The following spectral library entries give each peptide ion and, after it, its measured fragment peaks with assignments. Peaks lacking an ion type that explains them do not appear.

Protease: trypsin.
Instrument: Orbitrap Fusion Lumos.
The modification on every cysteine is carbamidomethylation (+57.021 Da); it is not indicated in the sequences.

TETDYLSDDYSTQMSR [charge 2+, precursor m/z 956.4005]
158.0926 2 y1-NH3
175.1189 11 y1
201.1240 2 internal-LS
203.1022 16 a2
213.0877 5 b2-H2O
217.0810 7 internal-TD
230.1131 2 internal-TQ
231.0969 24 b2
251.1013 6 internal-YS
318.0913 4 internal-SDD
332.1434 4 b3
380.1441 7 internal-TDY
393.1898 5 y3
429.1615 5 b4-H2O
447.1689 5 b4
521.2452 5 y4
610.2349 3 b5
622.2952 5 y5
709.3245 10 y6
872.3853 48 y7
987.4183 34 y8
1102.4578 14 y9
1171.4656 12 y10-H2O
1189.4750 100 y10
1302.5586 42 y11
1465.6045 9 y12
1580.6433 8 y13
Estimated confidence: firm

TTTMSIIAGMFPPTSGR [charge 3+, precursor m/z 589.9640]
173.1290 1 internal-SI-CO
175.1192 2 y1
185.0928 2 b2-H2O
199.1805 2 internal-II-CO
201.1228 2 internal-SI
203.1031 1 b2
217.1333 2 internal-FP-CO
227.1757 2 internal-II
242.1509 1 internal-IAG
245.1274 2 internal-FP
259.1401 6 y5^2
260.1088 1 internal-AGM
286.1404 2 b3-H2O
320.1259 1 internal-TMS
420.2221 3 y4
499.2687 2 y5-H2O
504.2090 2 b5-H2O
517.2736 28 y5
596.3123 3 y6-H2O
597.3012 5 y6-NH3
614.3252 100 y6
617.2991 3 b6-H2O
635.3062 2 b6
761.3942 11 y7
858.4341 4 b9-H2O
876.4442 2 b9
892.4400 2 y8
949.4524 11 y9
1020.5026 4 y10
1133.5640 2 y11
Estimated confidence: firm

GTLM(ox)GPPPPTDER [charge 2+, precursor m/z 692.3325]
127.0864 1 internal-GP-CO
155.0815 3 internal-GP
159.0761 1 b2
175.1189 8 y1
195.1127 2 internal-PP
205.0641 5 internal-M(ox)G
254.1499 23 b3-H2O
261.1269 3 internal-LM(ox)
272.1607 7 b3
302.1171 3 internal-M(ox)GP
304.1615 31 y2
318.1488 1 internal-LM(ox)G
401.1854 7 b4-H2O
411.1869 2 internal-PPTD
412.2193 6 b5-CH4SO
419.1937 3 b4
458.2068 3 b5-H2O
508.2419 3 internal-PPPTD
509.2714 3 b6-CH4SO
555.2576 3 b6-H2O
605.2930 6 internal-PPPPTD
617.2897 14 y5
696.3326 1 y6-H2O
697.3148 3 y6-NH3
714.3420 48 y6
793.3853 2 y7-H2O
794.3713 3 y7-NH3
811.3947 77 y7
890.4363 3 y8-H2O
891.4193 3 y8-NH3
908.4481 100 y8
948.4453 4 y9-NH3
965.4708 100 b10
1048.5029 17 y10-CH4SO
1112.5037 7 y10
Estimated confidence: firm